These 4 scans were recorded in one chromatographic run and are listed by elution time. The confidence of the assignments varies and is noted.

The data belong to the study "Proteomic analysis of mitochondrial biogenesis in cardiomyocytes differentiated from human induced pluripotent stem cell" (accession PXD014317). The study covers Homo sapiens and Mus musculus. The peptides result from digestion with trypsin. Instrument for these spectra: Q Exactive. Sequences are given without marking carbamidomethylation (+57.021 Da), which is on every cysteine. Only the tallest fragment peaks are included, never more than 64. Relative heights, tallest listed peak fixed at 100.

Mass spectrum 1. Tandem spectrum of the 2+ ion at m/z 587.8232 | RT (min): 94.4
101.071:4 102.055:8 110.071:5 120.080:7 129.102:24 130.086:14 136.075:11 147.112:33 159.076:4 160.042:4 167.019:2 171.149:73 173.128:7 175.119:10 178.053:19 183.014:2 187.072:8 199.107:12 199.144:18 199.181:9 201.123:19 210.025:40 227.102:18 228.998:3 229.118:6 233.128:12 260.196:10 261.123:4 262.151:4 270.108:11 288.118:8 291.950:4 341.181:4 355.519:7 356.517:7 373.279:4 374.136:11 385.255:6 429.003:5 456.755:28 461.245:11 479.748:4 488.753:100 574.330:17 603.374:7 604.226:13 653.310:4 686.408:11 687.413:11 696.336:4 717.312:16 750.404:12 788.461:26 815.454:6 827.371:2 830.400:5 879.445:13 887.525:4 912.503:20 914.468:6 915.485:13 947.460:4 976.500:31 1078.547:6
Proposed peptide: GETVTILAQSR
Confidence: 0.90
Lower-ranked matches: nothing close
Calculated monoisotopic mass: 1173.6354 Da; Cleavages seen: 8 of 10; Protein's organism: Mus musculus
Fragment assignments:
101.071 4 immonium Q
102.055 8 immonium E
110.071 5 unassigned
120.080 7 unassigned
129.102 24 unassigned
130.086 14 unassigned
136.075 11 unassigned
147.112 33 unassigned
159.076 4 a2
160.042 4 unassigned
167.019 2 unassigned
171.149 73 unassigned
173.128 7 unassigned
175.119 10 y1
178.053 19 unassigned
183.014 2 unassigned
187.072 8 b2
199.107 12 unassigned
199.144 18 unassigned
199.181 9 unassigned
201.123 19 unassigned
210.025 40 unassigned
227.102 18 unassigned
228.998 3 unassigned
229.118 6 unassigned
233.128 12 unassigned
260.196 10 unassigned
261.123 4 unassigned
262.151 4 y2
270.108 11 b3-H2O
288.118 8 b3
291.950 4 unassigned
341.181 4 unassigned
355.519 7 unassigned
356.517 7 unassigned
373.279 4 unassigned
374.136 11 unassigned
385.255 6 unassigned
429.003 5 unassigned
456.755 28 unassigned
461.245 11 y4
479.748 4 unassigned
488.753 100 unassigned
574.330 17 y5
603.374 7 unassigned
604.226 13 unassigned
653.310 4 unassigned
686.408 11 unassigned
687.413 11 y6
696.336 4 unassigned
717.312 16 unassigned
750.404 12 unassigned
788.461 26 y7
815.454 6 unassigned
827.371 2 unassigned
830.400 5 unassigned
879.445 13 unassigned
887.525 4 y8
912.503 20 unassigned
914.468 6 unassigned
915.485 13 unassigned
947.460 4 unassigned
976.500 31 unassigned
1078.547 6 unassigned
Likely also present: VVPEM(+15.99)TEILK/2 at m/z 587.82, with y1 147.112, b2 199.144, y2 260.196, y3 373.279, y5 603.374, y6 750.404, y7 879.445, y8 976.500

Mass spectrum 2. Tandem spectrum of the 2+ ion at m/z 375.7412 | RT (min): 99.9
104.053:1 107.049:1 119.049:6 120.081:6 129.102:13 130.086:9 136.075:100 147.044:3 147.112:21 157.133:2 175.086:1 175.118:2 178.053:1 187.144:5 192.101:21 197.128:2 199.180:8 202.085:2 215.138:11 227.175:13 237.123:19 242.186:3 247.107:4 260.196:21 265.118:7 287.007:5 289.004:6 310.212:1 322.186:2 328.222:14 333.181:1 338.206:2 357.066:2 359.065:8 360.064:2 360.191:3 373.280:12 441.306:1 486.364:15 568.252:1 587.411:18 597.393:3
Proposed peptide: no peptide assigned

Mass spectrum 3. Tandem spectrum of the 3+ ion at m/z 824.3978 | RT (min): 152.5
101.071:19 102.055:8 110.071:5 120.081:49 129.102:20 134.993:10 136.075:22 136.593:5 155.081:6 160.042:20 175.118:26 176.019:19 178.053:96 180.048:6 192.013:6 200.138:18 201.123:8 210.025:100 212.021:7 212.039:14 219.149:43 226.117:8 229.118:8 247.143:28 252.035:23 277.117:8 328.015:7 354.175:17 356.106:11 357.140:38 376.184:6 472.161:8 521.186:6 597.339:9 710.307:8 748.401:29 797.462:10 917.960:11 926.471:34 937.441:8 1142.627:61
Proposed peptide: VFEEDPGSDPQQPTFSLTAHLR
Confidence: 0.90
Lower-ranked matches: nothing close
Calculated monoisotopic mass: 2470.1765 Da; Cleavages seen: 8 of 21; Protein's organism: Mus musculus
Fragment assignments:
101.071 19 immonium Q
102.055 8 immonium E
110.071 5 immonium H
120.081 49 immonium F
129.102 20 unassigned
134.993 10 unassigned
136.075 22 unassigned
136.593 5 unassigned
155.081 6 unassigned
160.042 20 unassigned
175.118 26 y1
176.019 19 unassigned
178.053 96 unassigned
180.048 6 unassigned
192.013 6 unassigned
200.138 18 unassigned
201.123 8 unassigned
210.025 100 unassigned
212.021 7 unassigned
212.039 14 unassigned
219.149 43 a2
226.117 8 unassigned
229.118 8 unassigned
247.143 28 b2
252.035 23 unassigned
277.117 8 unassigned
328.015 7 unassigned
354.175 17 internal PQQ
356.106 11 unassigned
357.140 38 internal DPGS
376.184 6 b3
472.161 8 unassigned
521.186 6 internal FEED
597.339 9 y5
710.307 8 unassigned
748.401 29 y13²⁺
797.462 10 y7
917.960 11 y17-NH3²⁺
926.471 34 y17²⁺
937.441 8 unassigned
1142.627 61 y10

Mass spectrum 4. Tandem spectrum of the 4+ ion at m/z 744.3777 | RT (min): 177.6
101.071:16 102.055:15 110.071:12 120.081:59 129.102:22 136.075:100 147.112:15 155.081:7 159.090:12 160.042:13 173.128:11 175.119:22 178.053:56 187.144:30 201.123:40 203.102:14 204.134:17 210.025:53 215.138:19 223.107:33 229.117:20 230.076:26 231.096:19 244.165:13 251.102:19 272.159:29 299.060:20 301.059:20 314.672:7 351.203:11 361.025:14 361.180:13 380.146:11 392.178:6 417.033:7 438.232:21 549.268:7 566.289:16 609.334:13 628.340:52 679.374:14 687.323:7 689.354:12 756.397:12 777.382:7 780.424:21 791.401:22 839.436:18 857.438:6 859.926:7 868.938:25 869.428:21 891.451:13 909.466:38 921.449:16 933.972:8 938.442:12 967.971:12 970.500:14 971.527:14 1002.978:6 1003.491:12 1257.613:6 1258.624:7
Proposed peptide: LTHSGIFTLYSYRDPNSIETLQSFGK
Confidence: 0.99
Lower-ranked matches: nothing close
Calculated monoisotopic mass: 2973.4872 Da; Cleavages seen: 14 of 25; Protein's organism: Mus musculus
Fragment assignments:
101.071 16 immonium Q
102.055 15 immonium E
110.071 12 immonium H
120.081 59 immonium F
129.102 22 y1-H2O
136.075 100 immonium Y
147.112 15 y1
155.081 7 unassigned
159.090 12 unassigned
160.042 13 unassigned
173.128 11 internal SI-CO
175.119 22 unassigned
178.053 56 unassigned
187.144 30 a2
201.123 40 internal SI
203.102 14 internal ET-CO
204.134 17 y2
210.025 53 unassigned
215.138 19 b2
223.107 33 internal YS-CO
229.117 20 unassigned
230.076 26 unassigned
231.096 19 internal ET
244.165 13 unassigned
251.102 19 internal YS
272.159 29 unassigned
299.060 20 unassigned
301.059 20 unassigned
314.672 7 unassigned
351.203 11 y3
361.025 14 unassigned
361.180 13 unassigned
380.146 11 unassigned
392.178 6 unassigned
417.033 7 unassigned
438.232 21 y4
549.268 7 y5-NH3
566.289 16 y5
609.334 13 b6
628.340 52 unassigned
679.374 14 y6
687.323 7 unassigned
689.354 12 b18³⁺
756.397 12 b7
777.382 7 unassigned
780.424 21 y7
791.401 22 unassigned
839.436 18 b8-H2O
857.438 6 b8
859.926 7 unassigned
868.938 25 y15-H2O²⁺
869.428 21 y15-NH3²⁺
891.451 13 y8-H2O
909.466 38 y8
921.449 16 y16²⁺
933.972 8 unassigned
938.442 12 unassigned
967.971 12 b17-H2O²⁺
970.500 14 unassigned
971.527 14 unassigned
1002.978 6 y17²⁺
1003.491 12 unassigned
1257.613 6 unassigned
1258.624 7 unassigned
Likely also present: DLYANTVLSGGTTM(+15.99)YPGIADR/3 at m/z 744.36, with y1 175.119, b2 229.117, y3 361.180, b3 392.178, y6 628.340, y7 791.401, y8 938.442